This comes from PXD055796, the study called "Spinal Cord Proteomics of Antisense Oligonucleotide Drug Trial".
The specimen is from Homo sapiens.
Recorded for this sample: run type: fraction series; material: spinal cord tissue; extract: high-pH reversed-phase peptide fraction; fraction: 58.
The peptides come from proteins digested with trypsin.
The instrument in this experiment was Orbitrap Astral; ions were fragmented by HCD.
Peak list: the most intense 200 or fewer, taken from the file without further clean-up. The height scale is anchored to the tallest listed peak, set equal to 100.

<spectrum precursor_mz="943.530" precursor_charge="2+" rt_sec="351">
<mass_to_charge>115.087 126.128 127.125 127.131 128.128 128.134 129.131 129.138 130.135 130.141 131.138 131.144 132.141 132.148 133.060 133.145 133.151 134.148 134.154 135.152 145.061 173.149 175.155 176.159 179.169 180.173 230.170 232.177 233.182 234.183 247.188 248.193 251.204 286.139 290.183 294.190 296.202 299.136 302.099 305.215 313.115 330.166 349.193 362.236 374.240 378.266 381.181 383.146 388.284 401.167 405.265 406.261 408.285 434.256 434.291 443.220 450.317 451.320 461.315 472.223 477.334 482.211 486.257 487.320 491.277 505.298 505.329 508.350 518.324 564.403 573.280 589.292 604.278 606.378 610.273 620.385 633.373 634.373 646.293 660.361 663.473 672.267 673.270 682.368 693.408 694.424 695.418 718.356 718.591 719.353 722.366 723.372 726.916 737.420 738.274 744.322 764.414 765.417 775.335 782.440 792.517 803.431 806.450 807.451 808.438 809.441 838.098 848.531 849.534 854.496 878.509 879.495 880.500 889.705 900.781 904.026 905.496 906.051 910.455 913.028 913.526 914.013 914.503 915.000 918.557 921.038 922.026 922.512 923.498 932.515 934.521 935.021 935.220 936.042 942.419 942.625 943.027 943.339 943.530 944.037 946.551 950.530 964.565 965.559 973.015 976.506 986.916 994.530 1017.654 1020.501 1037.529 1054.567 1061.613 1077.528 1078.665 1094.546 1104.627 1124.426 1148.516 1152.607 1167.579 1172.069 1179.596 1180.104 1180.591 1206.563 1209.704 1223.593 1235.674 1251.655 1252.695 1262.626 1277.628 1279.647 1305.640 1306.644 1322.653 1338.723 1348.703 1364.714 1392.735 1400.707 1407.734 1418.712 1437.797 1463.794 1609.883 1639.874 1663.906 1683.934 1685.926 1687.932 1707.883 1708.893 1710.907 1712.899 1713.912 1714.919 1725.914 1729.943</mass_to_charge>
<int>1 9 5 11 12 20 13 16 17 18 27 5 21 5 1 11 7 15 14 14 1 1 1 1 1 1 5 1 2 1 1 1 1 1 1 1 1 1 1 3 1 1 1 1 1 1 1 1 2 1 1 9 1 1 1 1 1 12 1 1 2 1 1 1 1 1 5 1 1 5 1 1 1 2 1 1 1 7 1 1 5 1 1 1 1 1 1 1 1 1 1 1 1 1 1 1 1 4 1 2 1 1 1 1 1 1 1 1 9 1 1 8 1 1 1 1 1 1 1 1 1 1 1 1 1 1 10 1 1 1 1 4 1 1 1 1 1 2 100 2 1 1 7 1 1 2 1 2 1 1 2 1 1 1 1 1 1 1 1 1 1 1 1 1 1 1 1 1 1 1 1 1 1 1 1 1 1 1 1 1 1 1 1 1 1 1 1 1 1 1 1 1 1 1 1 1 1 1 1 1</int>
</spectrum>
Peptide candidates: {"[+304.2071]-TVEMR[+0.9840]DGEVIK[+304.2071]": "90%"}
Modifications: a TMTpro tag on the N-terminus, citrullination on R5 and a TMTpro tag on K11
Calculated mass: 1885.0476 Da
Share of listed intensity explained: 82%
Bond coverage: 10 of 10
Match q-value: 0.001
Measured neutral mass: 1885.045 Da
Labelled peaks:
943.530  precursor²⁺
131.138  reporter ion
132.141  reporter ion
128.134  reporter ion
130.141  reporter ion
130.135  reporter ion
129.138  reporter ion
134.148  reporter ion
134.154  reporter ion
135.152  reporter ion
129.131  reporter ion
128.128  reporter ion
451.320  y1
127.131  reporter ion
133.145  reporter ion
849.534  y5
406.261  b1
126.128  reporter ion
634.373  b3
133.151  reporter ion
964.565  y6
131.144  reporter ion
127.125  reporter ion
564.403  y2
505.329  b2
132.148  reporter ion
663.473  y3
765.417  b4
935.021  precursor-NH3²⁺
305.215  whole tag
1037.529  b6
477.334  a2
944.037  precursor²⁺ M+1
606.378  a3
487.320  b2-H2O
1364.714  y9-NH3
378.266  a1
1305.640  b9-NH3
737.420  a4
1077.528  b7-NH3
1206.563  b8-NH3
302.099  int. DGE
1104.627  y7-NH3
1223.593  b8
1235.674  y8-NH3
1020.501  b6-NH3
934.521  precursor-H2O²⁺
1418.712  b10-NH3
792.517  y4
1094.546  b7
401.167  int. DGEV
682.368  y9-H2O²⁺
946.551  y6-H2O
1252.695  y8
1306.644  b9-NH3 M+1
286.139  int. GEV
1322.653  b9
434.291  y1-NH3